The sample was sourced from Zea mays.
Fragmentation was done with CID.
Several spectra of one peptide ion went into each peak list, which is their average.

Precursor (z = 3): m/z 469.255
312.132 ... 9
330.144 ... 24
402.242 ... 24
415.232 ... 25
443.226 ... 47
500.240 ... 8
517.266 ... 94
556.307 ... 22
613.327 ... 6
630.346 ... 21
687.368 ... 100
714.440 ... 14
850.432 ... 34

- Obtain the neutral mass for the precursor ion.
  The value is 1404.743 Da, the product of (m/z − 1.00728) and 3.

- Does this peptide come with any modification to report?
  No reportable modification.

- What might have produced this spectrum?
  PTMILYGIDNIR
ID confidence: 99%

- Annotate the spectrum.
  b3-H2O (312.132), b3 (330.144), y3 (402.242), a4 (415.232), b4 (443.226), y4-NH3 (500.240), y4 (517.266), b5 (556.307), y5-NH3 (613.327), y5 (630.346), y6 (687.368), y7 (850.432)

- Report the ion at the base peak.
  At m/z 687.368 the ion is y6, which denotes the last 6 residues (GIDNIR), charge 1+.